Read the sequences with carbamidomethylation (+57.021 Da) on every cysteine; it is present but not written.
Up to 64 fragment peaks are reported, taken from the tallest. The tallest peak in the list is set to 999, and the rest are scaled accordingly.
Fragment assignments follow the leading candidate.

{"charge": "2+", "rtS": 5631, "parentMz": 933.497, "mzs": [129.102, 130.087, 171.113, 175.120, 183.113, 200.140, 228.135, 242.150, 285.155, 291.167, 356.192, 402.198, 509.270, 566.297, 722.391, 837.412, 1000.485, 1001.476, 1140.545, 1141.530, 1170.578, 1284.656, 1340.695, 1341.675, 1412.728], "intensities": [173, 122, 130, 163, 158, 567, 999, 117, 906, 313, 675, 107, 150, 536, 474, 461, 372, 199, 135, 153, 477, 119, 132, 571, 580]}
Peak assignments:
- 291.167: y3 +SGK
- 566.297: y5 +FQ
- 722.391: y7 +GV
- 837.412: y8 +N[Deamidated]
- 1000.485: y9 +Y
- 1170.578: y11 +GL
- 1340.695: y13 +GL
- 228.135: b2 +NL
- 285.155: b3 +G
- 356.192: b4 +A
- 129.102: y1-18
- 130.087: y1-17
- 402.198: y4-17
- 509.270: b6-17
- 200.140: a2
- 171.113: internal-LG
- 242.150: internal-LGA
Possible peptides:
#1 NLGAVAGLGLYN[Deamidated]GVFQSGK | 99%
Modified residues: deamidation on N12 | Elemental formula: C84H132N22O26 | Calculated monoisotopic mass: 1864.9683 Da | Explained intensity: 76% | Bond coverage: 10 of 18 | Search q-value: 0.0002 | Order taken from the database: N1-L2, V5-A6, G7-L8, G9-L10, G13-V14, F15-Q16, S17-K19

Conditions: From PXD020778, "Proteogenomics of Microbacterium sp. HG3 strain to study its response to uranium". Organism of origin: Microbacterium sp. The study examines the proteome of Microbacterium sp. HG3 exposed to 10 µM uranyl nitrate compared with unexposed control cultures. Samples were taken 30 min, 4 h and 24 h after exposure, and spectra were searched against a protein database derived from the strain's complete genome. Recorded for this sample: strain: HG3. Digestion protease: trypsin. Run on Q Exactive HF.